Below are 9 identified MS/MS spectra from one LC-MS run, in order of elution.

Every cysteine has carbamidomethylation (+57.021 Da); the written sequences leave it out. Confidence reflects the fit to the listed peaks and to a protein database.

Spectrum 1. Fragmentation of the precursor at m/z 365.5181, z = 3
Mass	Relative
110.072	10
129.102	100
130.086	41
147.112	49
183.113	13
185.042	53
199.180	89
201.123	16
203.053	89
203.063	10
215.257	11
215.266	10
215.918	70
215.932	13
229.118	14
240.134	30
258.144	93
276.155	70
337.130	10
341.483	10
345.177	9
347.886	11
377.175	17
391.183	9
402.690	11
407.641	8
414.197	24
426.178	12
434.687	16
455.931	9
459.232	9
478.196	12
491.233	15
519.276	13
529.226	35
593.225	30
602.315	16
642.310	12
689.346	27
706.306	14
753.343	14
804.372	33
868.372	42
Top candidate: IIDSM(ox)KDEK, 0.99
Error: -0.1 ppm
Precursor neutral mass: 1093.532 Da
Peaks accounted for: 129.102 (y(1)-H2O); 130.086 (y(1)-NH3); 147.112 (y(1)); 199.180 (a(2)); 201.123 (ID-CO internal); 229.118 (ID internal); 258.144 (y(2)-H2O); 276.155 (y(2)); 345.177 (y(6)-CH4SO++); 377.175 (y(6)++); 391.183 (y(3)); 402.690 (y(7)-CH4SO++); 426.178 (y(7)-NH3++); 434.687 (y(7)++); 459.232 (y(8)-CH4SO++); 478.196 (DSM(ox)K internal); 491.233 (y(8)++); 519.276 (y(4)); 602.315 (y(5)-CH4SO); 689.346 (y(6)-CH4SO); 753.343 (y(6)); 804.372 (y(7)-CH4SO); 868.372 (y(7))

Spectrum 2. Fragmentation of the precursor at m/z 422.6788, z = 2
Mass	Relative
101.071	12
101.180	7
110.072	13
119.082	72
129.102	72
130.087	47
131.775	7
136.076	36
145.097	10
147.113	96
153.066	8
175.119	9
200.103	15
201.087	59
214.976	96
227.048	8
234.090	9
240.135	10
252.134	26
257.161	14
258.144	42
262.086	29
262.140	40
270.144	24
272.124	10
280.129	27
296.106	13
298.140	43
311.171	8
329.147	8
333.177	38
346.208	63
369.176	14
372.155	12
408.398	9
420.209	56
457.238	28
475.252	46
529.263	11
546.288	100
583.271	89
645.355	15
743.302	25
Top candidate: TCYSADK, 0.99
Error: -0.3 ppm
Precursor neutral mass: 843.343 Da
Peaks accounted for: 129.102 (y(1)-H2O); 130.087 (y(1)-NH3); 136.076 (imm(Y)); 147.113 (y(1)); 234.090 (a(2)); 262.086 (b(2)); 262.140 (y(2)); 333.177 (y(3)); 372.155 (y(6)++); 420.209 (y(4)); 583.271 (y(5)); 743.302 (y(6))

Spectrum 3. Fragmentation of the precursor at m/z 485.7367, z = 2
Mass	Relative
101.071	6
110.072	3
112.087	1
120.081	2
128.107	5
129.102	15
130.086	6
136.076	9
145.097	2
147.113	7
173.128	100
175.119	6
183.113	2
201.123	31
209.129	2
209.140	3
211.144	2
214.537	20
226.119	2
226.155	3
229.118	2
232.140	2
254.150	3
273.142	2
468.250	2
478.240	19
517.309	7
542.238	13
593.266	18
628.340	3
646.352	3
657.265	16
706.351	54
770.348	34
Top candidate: TVLDYM(ox)GR, 0.99
Error: -0.1 ppm
Precursor neutral mass: 969.459 Da
Peaks accounted for: 112.087 (imm(R-NH3)); 136.076 (imm(Y)); 173.128 (a(2)); 175.119 (y(1)); 183.113 (b(2)-H2O); 201.123 (b(2)); 229.118 (LD internal); 232.140 (y(2)); 478.240 (y(4)-CH4SO); 542.238 (y(4)); 593.266 (y(5)-CH4SO); 657.265 (y(5)); 706.351 (y(6)-CH4SO); 770.348 (y(6))

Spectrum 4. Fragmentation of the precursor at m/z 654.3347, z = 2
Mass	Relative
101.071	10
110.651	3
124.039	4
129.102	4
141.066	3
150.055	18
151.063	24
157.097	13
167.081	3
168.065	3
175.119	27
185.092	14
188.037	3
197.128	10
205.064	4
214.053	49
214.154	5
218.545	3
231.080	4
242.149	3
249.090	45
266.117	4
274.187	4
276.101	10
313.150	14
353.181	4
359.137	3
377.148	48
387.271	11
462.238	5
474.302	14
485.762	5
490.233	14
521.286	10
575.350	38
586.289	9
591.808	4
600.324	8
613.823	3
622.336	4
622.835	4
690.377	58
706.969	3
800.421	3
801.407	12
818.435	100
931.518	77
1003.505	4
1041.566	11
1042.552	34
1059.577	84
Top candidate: TM(ox)QLQDTSLVR, 0.99
Error: -0.2 ppm
Precursor neutral mass: 1306.655 Da
Peaks accounted for: 101.071 (imm(Q)); 175.119 (y(1)); 185.092 (b(2)-CH4SO); 214.154 (QL-CO internal); 231.080 (b(2)-H2O); 242.149 (QL internal); 249.090 (b(2)); 274.187 (y(2)); 276.101 (M(ox)Q internal); 313.150 (b(3)-CH4SO); 359.137 (b(3)-H2O); 377.148 (b(3)); 387.271 (y(3)); 462.238 (a(4)); 474.302 (y(4)); 490.233 (b(4)); 521.286 (y(9)-H2O++); 575.350 (y(5)); 622.336 (precursor-CH4SO++); 622.835 (precursor-CH4SO++ isotope); 690.377 (y(6)); 800.421 (y(7)-H2O); 801.407 (y(7)-NH3); 818.435 (y(7)); 931.518 (y(8)); 1041.566 (y(9)-H2O); 1042.552 (y(9)-NH3); 1059.577 (y(9))

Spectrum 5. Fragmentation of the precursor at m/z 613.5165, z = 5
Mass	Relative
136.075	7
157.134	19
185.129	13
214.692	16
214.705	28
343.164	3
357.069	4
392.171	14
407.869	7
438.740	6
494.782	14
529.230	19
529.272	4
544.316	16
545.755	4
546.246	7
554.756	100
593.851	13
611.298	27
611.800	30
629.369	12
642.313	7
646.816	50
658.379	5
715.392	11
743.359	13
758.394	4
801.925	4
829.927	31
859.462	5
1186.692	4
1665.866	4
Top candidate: LANPDKHVIVVAGDGDGLAIGGNHTIHGCR, 0.90
Error: -0.2 ppm
Precursor neutral mass: 3062.546 Da
Peaks accounted for: 157.134 (a(2)); 185.129 (b(2)); 343.164 (VAGD internal); 392.171 (y(3)); 407.869 (y(11)+++); 494.782 (b(9)++); 529.230 (y(4)); 544.316 (b(10)++); 545.755 (y(10)-H2O++); 546.246 (y(10)-NH3++); 554.756 (y(10)++); 593.851 (b(11)++); 611.298 (y(11)++); 611.800 (y(11)++ isotope); 629.369 (b(12)++); 642.313 (y(5)); 646.816 (y(12)++); 715.392 (b(14)++); 743.359 (y(6)); 758.394 (b(7)-H2O); 829.927 (b(17)++); 1186.692 (b(11))

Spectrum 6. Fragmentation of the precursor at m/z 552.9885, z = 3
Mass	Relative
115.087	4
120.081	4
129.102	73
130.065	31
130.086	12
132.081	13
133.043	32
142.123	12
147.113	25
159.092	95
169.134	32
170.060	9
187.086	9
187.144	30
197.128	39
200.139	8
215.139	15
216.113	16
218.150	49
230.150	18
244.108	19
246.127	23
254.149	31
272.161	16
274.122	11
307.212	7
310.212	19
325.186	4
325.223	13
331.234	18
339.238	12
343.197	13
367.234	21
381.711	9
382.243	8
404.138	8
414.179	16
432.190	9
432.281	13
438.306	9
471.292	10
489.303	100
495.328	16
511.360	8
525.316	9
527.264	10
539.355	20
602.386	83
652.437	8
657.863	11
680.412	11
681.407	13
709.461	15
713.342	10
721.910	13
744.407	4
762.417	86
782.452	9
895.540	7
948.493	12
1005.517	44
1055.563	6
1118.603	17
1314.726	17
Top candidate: ITKPVIGWCIGTIAK, 0.99
Error: +0.2 ppm
Precursor neutral mass: 1655.944 Da
Peaks accounted for: 129.102 (y(1)-H2O); 130.086 (y(1)-NH3); 133.043 (imm(C(cam))); 147.113 (y(1)); 159.092 (imm(W)); 187.144 (a(2)); 197.128 (b(2)-H2O); 200.139 (y(2)-H2O); 215.139 (b(2)); 216.113 (GW-CO internal); 218.150 (y(2)); 230.150 (TK internal); 244.108 (GW internal); 246.127 (CI-CO internal); 254.149 (IGT-H2O internal); 272.161 (IGT internal); 274.122 (CI internal); 310.212 (PVI internal); 325.223 (b(3)-H2O); 331.234 (y(3)); 343.197 (GTIA internal); 367.234 (PVIG internal); 381.711 (y(7)++); 404.138 (GWC internal); 432.190 (CIGT internal); 432.281 (y(4)); 438.306 (KPVI internal); 471.292 (y(5)-H2O); 489.303 (y(5)); 511.360 (a(5)); 539.355 (b(5)); 602.386 (y(6)); 652.437 (b(6)); 657.863 (y(12)++); 709.461 (b(7)); 713.342 (PVIGWC internal); 721.910 (y(13)++); 744.407 (y(7)-H2O); 762.417 (y(7)); 895.540 (b(8)); 948.493 (y(8)); 1005.517 (y(9)); 1055.563 (b(9)); 1118.603 (y(10)); 1314.726 (y(12))

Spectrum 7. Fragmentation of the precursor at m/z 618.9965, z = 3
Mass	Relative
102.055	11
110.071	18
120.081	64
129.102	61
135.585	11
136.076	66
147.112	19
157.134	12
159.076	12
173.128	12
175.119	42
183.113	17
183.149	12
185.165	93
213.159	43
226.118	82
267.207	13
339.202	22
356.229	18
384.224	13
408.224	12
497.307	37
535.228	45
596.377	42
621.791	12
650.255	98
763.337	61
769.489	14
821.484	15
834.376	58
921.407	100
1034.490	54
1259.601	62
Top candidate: IVAGVGVPQISAIDECAR, 0.99
Error: +0.4 ppm
Precursor neutral mass: 1853.968 Da
Peaks accounted for: 102.055 (imm(E)); 159.076 (SA internal); 175.119 (y(1)); 185.165 (a(2)); 213.159 (b(2)); 226.118 (PQ internal); 339.202 (PQI internal); 497.307 (b(6)); 535.228 (y(4)); 596.377 (b(7)); 621.791 (y(11)-NH3++); 650.255 (y(5)); 763.337 (y(6)); 821.484 (b(9)); 834.376 (y(7)); 921.407 (y(8)); 1034.490 (y(9)); 1259.601 (y(11))

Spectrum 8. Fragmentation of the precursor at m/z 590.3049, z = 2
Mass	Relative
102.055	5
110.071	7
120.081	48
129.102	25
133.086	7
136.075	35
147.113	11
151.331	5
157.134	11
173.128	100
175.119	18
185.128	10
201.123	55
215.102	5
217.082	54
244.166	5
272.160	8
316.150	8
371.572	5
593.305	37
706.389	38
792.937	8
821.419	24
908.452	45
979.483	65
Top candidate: SLASDISSLMR, 0.99
Error: -1.1 ppm
Precursor neutral mass: 1178.595 Da
Peaks accounted for: 157.134 (LA-CO internal); 173.128 (a(2)); 175.119 (y(1)); 185.128 (LA internal); 201.123 (b(2)); 244.166 (a(3)); 272.160 (b(3)); 316.150 (SDI internal); 593.305 (y(5)); 706.389 (y(6)); 821.419 (y(7)); 908.452 (y(8)); 979.483 (y(9))

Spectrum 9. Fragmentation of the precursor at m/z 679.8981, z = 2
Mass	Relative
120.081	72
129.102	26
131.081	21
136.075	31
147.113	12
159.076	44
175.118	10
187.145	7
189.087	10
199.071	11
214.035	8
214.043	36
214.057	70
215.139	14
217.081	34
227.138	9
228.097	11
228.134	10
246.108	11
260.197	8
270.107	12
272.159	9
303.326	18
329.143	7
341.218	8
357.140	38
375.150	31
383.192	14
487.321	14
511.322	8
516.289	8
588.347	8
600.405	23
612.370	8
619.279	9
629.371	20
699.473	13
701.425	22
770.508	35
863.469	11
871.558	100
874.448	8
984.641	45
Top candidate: SASEITAVINLIK, 0.99
Error: -0.0 ppm
Precursor neutral mass: 1357.782 Da
Peaks accounted for: 129.102 (y(1)-H2O); 131.081 (a(2)); 147.113 (y(1)); 159.076 (b(2)); 187.145 (IT-CO internal); 189.087 (SE-CO internal); 199.071 (SE-H2O internal); 215.139 (IT internal); 217.081 (SE internal); 228.097 (b(3)-H2O); 228.134 (IN internal); 246.108 (b(3)); 260.197 (y(2)); 272.159 (TAV internal); 341.218 (INL internal); 357.140 (b(4)-H2O); 375.150 (b(4)); 487.321 (y(4)); 600.405 (y(5)); 699.473 (y(6)); 770.508 (y(7)); 871.558 (y(8)); 984.641 (y(9))

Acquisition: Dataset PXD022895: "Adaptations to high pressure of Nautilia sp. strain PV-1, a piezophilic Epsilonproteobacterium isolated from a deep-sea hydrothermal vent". Sample source (organism): Nautilia sp. PV-1. Cells lysed in Laemmli buffer with sonication and urea, SDS-PAGE gel bands trypsin-digested, peptides desalted on a precolumn and separated on a 75 µm nano column; label-free spectral counting on Q Exactive HF with nanoelectrospray. Proteins were digested with trypsin. The spectra were recorded on Q Exactive HF.